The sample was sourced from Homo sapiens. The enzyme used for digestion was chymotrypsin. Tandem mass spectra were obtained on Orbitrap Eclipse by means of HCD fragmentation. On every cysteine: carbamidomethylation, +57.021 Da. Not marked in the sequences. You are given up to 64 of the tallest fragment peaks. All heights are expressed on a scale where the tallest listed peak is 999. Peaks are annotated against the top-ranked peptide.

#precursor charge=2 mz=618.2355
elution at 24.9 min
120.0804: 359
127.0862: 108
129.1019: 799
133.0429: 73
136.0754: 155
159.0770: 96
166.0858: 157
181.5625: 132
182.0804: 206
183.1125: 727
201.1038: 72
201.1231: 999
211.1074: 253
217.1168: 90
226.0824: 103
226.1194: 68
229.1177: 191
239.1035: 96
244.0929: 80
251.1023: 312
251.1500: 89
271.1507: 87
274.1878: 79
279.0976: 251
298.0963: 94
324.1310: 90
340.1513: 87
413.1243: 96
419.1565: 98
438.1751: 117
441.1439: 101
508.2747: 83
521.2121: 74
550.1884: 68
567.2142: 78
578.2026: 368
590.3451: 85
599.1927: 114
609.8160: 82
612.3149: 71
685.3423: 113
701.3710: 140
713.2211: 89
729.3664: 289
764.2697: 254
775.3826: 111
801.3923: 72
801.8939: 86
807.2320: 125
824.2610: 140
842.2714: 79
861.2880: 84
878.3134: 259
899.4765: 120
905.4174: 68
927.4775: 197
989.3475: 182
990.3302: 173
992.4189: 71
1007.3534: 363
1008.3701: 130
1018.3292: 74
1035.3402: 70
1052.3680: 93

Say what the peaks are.
201.1231 a2 | 578.2026 y4 | 1007.3534 y8 | 120.0804 imm F | 878.3134 y7 | 764.2697 y6 | 211.1074 b2-H2O | 229.1177 b2 | 989.3475 y8-H2O | 990.3302 y8-NH3 | 166.0858 y1 | 438.1751 internal-NGEH | 441.1439 y3 | 413.1243 internal-HCD | 1052.3680 b9-H2O | 324.1310 internal-GEH | 340.1513 b3-H2O | 861.2880 y7-NH3 | 133.0429 imm C(cam)

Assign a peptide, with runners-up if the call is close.
EVENGEHCDF
Reliability: 0.99

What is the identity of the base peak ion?
That peak, m/z 201.1231, is a2: the first 2 residues (EV), charge 1+, minus CO.